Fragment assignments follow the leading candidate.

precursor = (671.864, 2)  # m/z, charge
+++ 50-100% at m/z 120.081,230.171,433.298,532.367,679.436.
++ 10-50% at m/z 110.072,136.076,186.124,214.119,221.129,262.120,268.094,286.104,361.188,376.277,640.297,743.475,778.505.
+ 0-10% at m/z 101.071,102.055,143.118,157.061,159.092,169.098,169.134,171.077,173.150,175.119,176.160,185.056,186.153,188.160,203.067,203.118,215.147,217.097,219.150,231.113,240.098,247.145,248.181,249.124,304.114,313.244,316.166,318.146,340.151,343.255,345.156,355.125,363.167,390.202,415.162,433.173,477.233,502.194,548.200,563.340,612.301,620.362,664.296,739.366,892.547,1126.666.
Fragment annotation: [(120.081, "immonium F"), (185.056, "b2-H2O"), (186.124, "int. NV-CO"), (203.067, "b2"), (214.119, "int. NV"), (219.150, "int. VF-CO"), (221.129, "int. TF-CO"), (230.171, "intact tag"), (231.113, "int. TF-H2O"), (247.145, "int. VF"), (249.124, "int. TF"), (262.120, "int. FN"), (286.104, "b3-H2O"), (304.114, "b3"), (345.156, "int. TFN-H2O"), (361.188, "int. FNV"), (363.167, "int. TFN"), (376.277, "y1"), (433.173, "b4-H2O"), (433.298, "y2"), (532.367, "y3"), (548.200, "b5-NH3"), (664.296, "b6"), (679.436, "y4"), (778.505, "y5"), (892.547, "y6")]
Sequence: DSTFNVFVGK(tmt) [0.99]
Calculated mass: 1341.7132 Da
Share of listed intensity explained: 70%
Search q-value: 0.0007
Protein: Peptidyl-prolyl cis-trans isomerase FKBP9 (FKBP9, O95302)
Position in protein: 78-87

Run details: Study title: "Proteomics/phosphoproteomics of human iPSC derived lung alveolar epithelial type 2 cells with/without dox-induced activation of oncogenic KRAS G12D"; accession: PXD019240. The origin of the sample is Homo sapiens. Conditions of this sample: strain: iPSC line with NKX2-1 GFP and SFTPC tdTomato reporters; material: iPSC-derived alveolar epithelial type 2 cells; genotype: doxycycline-inducible KRAS G12D in AAVS1; extract: whole proteome; tmt mix: doxycycline vs vehicle. Digestion protease: trypsin. Spectra were acquired on Q Exactive HF-X. Note that fragments of known charge are reported as if singly charged.